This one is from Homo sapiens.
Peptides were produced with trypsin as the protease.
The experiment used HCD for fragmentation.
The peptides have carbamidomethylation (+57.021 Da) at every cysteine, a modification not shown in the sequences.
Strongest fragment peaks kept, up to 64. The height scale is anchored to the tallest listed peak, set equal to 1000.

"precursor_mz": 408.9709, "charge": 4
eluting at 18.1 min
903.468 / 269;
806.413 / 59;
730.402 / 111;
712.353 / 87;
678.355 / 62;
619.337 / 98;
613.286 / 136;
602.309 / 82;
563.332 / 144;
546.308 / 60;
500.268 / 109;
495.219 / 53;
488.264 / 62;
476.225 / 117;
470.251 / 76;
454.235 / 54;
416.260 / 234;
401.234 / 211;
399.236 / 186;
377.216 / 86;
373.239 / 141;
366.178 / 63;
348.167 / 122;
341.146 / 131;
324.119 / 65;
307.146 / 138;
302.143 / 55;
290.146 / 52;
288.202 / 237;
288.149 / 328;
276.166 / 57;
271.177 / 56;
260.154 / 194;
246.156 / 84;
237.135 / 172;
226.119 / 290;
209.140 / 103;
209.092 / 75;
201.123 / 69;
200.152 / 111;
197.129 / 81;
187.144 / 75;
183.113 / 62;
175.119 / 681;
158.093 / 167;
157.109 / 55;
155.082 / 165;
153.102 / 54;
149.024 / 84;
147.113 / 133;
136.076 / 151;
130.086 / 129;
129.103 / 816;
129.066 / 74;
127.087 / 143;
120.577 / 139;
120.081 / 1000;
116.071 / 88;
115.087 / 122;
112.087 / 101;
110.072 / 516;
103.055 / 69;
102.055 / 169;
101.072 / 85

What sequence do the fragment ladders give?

Neutral precursor mass: 1631.854 Da, from m/z 408.9709 at charge 4+.

The y series goes from the C-terminus, and its starting value is water plus a proton (19.018):
y1 175.119: +156.101 = R
y2 288.202: +113.083 = L/I
y3 416.260: +128.058 = Q
y4 563.332: +147.072 = F
y5 678.355: +115.023 = D
y6 806.413: +128.058 = Q
y7 903.468: +97.055 = P
From the end of the y ladder to the whole peptide (MH+): 729.39 = a gap that this step does not resolve

b ions, from the N-terminus, starting at a proton (1.007):
b2 288.149: +287.142 = a gap (could be M + R, or T + W, in either order)
b3 401.234: +113.085 = L/I
b4 488.264: +87.030 = S
b5 602.309: +114.045 = N
b6 730.402: +128.093 = K

Together the steps give [287.142]LSNKPQDFQLR, with each open stretch written as its mass. Leu and Ile weigh the same, so both are written L.

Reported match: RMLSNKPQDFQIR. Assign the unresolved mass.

287.142: RM, 287.142 by calculation
Its calculated mass is 1631.857 Da, and the precursor gives 1631.854.

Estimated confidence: secure, 99%
Peak assignments: 101.072 is Q immonium, 112.087 is R-NH3 immonium, 120.081 is F immonium, 157.109 is y1-H2O, 158.093 is y1-NH3, 175.119 is y1, 201.123 is b3++, 226.119 is int. PQ, 260.154 is a2, 271.177 is y2-NH3, 288.149 is b2, 288.202 is y2, 341.146 is int. PQD, 373.239 is a3, 399.236 is y3-NH3, 401.234 is b3, 416.260 is y3, 470.251 is b4-H2O, 488.264 is b4, 546.308 is y4-NH3, 563.332 is y4, 602.309 is b5, 678.355 is y5, 730.402 is b6, 806.413 is y6, 903.468 is y7